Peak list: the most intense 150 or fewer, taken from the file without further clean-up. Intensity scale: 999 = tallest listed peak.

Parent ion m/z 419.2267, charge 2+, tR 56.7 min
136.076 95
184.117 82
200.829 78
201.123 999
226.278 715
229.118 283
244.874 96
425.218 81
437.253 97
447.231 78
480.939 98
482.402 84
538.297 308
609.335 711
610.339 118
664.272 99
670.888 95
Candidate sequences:
* DLATYVR (95%)
PTMs: none
Calculated mass: 836.4392 Da
Explained intensity: 63%
Backbone bonds with an ion: 3 of 6
From protein: C2 domain-containing protein (CHLRE_12g559450v5, A0A2K3D5L8)
Measured neutral mass: 836.439 Da
Assignments:
| m/z | ion |
|---|---|
| 201.12 | a2 |
| 609.34 | y5 |
| 538.30 | y4 |
| 229.12 | b2 |
| 610.34 | y5 13C |
| 437.25 | y3 |
| 136.08 | imm. Y |

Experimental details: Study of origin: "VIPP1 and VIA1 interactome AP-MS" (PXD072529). The study covers Synechocystis sp. PCC 6803 and Chlamydomonas reinhardtii. Conditions of this sample: extract: co-immunoprecipitation eluate, in-gel trypsin digest. Cleaved with trypsin. The spectra were recorded with HCD fragmentation.